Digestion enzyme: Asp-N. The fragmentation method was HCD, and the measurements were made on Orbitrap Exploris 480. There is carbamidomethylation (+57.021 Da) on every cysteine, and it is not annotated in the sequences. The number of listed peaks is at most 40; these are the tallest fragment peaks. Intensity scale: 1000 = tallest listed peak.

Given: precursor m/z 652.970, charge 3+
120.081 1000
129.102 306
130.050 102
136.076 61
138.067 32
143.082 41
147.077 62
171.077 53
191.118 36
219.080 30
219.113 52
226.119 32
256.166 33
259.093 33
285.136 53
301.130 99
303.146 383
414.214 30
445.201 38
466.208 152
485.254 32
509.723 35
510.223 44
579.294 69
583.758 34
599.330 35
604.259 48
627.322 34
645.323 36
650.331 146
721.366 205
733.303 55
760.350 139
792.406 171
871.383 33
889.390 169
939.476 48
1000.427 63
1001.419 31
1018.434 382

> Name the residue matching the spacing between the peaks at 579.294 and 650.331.
Gap: 71.037 | Match: alanine (A) | Residue mass: 71.037

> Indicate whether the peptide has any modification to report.
No.

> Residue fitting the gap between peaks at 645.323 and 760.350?
For a gap of 115.027, the match is aspartate (D), with residue mass 115.027.

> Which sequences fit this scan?
- DGLKGSSDEEFAAALYHF (0.99)

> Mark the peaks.
y2 at 303.15, y3 at 466.21, y4 at 579.29, y5 at 650.33, y6 at 721.37, y7 at 792.41, y8 at 939.48, b7 at 645.32, b8 at 760.35, b9 at 889.39, b9²⁺ at 445.20, b10 at 1018.43, b10²⁺ at 509.72, y2-H2O at 285.14, b9-H2O at 871.38, b10-H2O at 1000.43, int(AA) at 143.08, int(FA-CO) at 191.12, int(FA) at 219.11, int(AAL) at 256.17, int(EE) at 259.09, int(YH) at 301.13, int(LYH) at 414.21, int(ALYH) at 485.25, Imm-F at 120.08, Imm-Y at 136.08, b10²⁺ isotope at 510.22